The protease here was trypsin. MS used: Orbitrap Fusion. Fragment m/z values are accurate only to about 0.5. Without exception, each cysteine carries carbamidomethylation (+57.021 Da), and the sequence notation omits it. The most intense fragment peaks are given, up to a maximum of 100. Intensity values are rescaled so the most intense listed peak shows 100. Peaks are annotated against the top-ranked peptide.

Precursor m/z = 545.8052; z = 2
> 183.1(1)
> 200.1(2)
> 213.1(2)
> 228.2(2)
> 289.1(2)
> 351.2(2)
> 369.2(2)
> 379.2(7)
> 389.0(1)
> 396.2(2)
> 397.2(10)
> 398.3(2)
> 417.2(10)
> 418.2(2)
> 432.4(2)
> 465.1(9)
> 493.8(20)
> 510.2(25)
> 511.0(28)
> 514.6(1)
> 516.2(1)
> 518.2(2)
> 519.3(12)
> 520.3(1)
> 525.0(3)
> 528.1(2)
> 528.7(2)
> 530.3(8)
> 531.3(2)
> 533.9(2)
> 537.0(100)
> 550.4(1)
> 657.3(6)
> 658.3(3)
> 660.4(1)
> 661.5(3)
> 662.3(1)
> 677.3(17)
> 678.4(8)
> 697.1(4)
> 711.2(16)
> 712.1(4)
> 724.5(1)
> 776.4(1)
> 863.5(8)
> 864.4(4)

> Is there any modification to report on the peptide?
No, nothing to report.

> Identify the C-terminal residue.
R, arginine.

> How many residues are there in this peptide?
9 residues.

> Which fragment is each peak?
b2 (228.2), y2 (289.1), b4-NH3 (397.2), b4-NH3 M+1 (398.3), y3 (417.2), y3 M+1 (418.2), y4 (530.3), y4 M+1 (531.3), precursor-H2O++ (537.0), b6-NH3 (657.3), b6-NH3 M+1 (658.3), y5 (677.3), y5 M+1 (678.4), y7 (863.5), y7 M+1 (864.4)

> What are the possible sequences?
QVSVFIQNR
Est. probability: 0.99

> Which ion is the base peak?
m/z 537.0 corresponds to precursor-H2O++, i.e. the whole peptide after loss of water.

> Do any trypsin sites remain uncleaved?
It has none.

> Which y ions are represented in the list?
y2, y3, y4, y5 and y7.